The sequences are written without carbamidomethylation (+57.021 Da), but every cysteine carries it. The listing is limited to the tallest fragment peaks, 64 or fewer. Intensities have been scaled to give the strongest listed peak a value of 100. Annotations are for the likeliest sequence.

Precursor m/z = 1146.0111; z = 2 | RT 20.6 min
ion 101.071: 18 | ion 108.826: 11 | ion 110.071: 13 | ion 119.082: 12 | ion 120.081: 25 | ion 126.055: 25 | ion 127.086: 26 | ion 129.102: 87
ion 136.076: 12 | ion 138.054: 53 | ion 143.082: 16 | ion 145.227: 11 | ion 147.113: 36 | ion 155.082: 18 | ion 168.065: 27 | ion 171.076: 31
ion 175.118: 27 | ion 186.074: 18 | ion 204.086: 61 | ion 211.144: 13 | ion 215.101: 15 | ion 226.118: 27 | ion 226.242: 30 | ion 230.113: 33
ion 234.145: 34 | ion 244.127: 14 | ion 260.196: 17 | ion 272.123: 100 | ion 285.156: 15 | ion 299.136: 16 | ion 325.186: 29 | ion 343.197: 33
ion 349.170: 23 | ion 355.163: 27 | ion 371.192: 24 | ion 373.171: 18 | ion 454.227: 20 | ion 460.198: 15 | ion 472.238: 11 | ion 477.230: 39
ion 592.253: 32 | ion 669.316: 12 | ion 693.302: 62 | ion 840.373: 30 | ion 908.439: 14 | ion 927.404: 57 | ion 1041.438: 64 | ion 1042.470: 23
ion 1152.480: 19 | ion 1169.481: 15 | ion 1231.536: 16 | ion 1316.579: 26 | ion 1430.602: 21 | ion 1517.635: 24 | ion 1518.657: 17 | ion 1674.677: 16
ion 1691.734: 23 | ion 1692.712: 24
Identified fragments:
147.113,y1
234.145,y2
349.170,y3
477.230,y4
592.253,y5
693.302,y6
840.373,y7
927.404,y8
1041.438,y9
1316.579,y11
1430.602,y12
1517.635,y13
1691.734,y15
215.101,b2
272.123,b3
371.192,b4
472.238,b5
129.102,y1-H2O
460.198,y4-NH3
1152.480,y10-NH3
1674.677,y15-NH3
454.227,b5-H2O
669.316,b7-H2O
244.127,a3
343.197,a4
230.113,int TQ
373.171,int DGVT
101.071,immonium Q
120.081,immonium F
Best match: VDGVTQSSSNFQNSFTDQDSK 0.99
Modifications: none; Molecular formula: C94H143N27O40; Theoretical neutral mass: 2289.9986 Da; Precursor mass error: +4.0 ppm; Explained intensity: 59%

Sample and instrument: Digestion protease: trypsin. MS used: Orbitrap Exploris 480.